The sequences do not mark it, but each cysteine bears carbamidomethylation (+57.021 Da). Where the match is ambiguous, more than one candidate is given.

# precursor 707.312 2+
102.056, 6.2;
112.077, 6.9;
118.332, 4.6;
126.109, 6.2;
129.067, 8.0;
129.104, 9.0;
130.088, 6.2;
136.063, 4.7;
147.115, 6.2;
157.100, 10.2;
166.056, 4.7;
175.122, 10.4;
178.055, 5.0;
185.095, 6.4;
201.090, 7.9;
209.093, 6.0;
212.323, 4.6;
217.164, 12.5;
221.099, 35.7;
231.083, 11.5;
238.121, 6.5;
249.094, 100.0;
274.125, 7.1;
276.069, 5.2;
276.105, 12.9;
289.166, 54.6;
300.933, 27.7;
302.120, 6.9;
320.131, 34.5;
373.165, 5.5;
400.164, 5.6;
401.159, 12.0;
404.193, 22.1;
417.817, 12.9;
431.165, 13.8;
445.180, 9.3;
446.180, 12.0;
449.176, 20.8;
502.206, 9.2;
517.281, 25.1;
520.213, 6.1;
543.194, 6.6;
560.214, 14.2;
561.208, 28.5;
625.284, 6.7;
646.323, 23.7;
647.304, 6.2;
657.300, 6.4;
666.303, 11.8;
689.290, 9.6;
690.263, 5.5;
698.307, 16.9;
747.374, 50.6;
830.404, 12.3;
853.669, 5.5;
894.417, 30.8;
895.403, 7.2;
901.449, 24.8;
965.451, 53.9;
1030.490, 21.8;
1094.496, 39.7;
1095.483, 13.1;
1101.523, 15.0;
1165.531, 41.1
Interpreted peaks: y(1) +R = 175.122, y(2) +N = 289.166, y(3) +D = 404.193, y(4) +L = 517.281, y(5) +E = 646.323, y(6) +T = 747.374, y(7) +M[Oxidation] = 894.417, y(8) +A = 965.451, y(9) +E = 1094.496, y(10) +A = 1165.531, b(2) +M[Oxidation]T = 249.094, b(3) +A = 320.131, b(4) +E = 449.176, b(5) +A = 520.213, y(8)-CH4SO = 901.449, y(9)-CH4SO = 1030.490, y(11)-NH3 2+ = 625.284, b(2)-CH4SO = 185.095, b(2)-H2O = 231.083, b(3)-H2O = 302.120, b(4)-H2O = 431.165, b(5)-H2O = 502.206, a(2) = 221.099, p-H2O 2+ = 698.307, internal AE = 201.090, Imm-E = 102.056
Top hit: M[Oxidation]TAEAM[Oxidation]TELDNR
P(correct): 0.99
PTMs: oxidation on M1 and oxidation on M6
Formula: C54H92N16O24S2
Monoisotopic mass: 1412.5912 Da
Intensity explained: 66%
Backbone bonds with an ion: 10 of 11
Species: Carnobacterium maltaromaticum
Order not shown by the fragments: M1-T2

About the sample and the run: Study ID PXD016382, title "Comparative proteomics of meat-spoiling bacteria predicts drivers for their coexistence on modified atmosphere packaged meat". Digestion protease: trypsin. Spectra from Q Exactive HF-X, fragmentation method HCD.